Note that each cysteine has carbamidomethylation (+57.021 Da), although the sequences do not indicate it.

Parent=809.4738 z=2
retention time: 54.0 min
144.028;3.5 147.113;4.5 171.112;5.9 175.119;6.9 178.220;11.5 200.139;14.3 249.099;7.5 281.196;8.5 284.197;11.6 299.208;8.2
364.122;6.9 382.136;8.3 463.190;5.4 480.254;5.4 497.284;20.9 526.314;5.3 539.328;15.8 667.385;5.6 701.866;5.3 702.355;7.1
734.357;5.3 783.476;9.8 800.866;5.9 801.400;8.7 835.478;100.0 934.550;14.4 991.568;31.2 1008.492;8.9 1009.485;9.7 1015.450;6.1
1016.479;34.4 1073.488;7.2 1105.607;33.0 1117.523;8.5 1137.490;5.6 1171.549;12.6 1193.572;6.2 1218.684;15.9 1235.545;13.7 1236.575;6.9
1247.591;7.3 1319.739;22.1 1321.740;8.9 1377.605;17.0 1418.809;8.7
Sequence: AKVTLNGVPAQPLGPR (0.99)
Intensity explained: 52%
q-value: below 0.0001
Protein: Intercellular adhesion molecule 1 (ICAM1, P05362)
Protein's organism: Homo sapiens
Order not shown by the fragments: A1-K2, P9-A10, P12-P15
Annotation:
ion	m/z
internal LG	171.112
y1	175.119
b2	200.139
b3-H2O	281.196
b3	299.208
y5	539.328
y6	667.385
b8	783.476
y8	835.478
y9	934.550
y10	991.568
y11	1105.607
y12	1218.684
y13	1319.739
y14	1418.809

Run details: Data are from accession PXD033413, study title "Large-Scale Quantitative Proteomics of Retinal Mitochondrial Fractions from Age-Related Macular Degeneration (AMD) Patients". Sample species: Homo sapiens. Recorded for this sample: material: retinal pigment epithelium, organelle-enriched fraction; clinical group: no AMD (Minnesota Grading System stage 1). Protein cleavage by trypsin. Measurements were performed with Orbitrap Fusion Lumos as the instrument.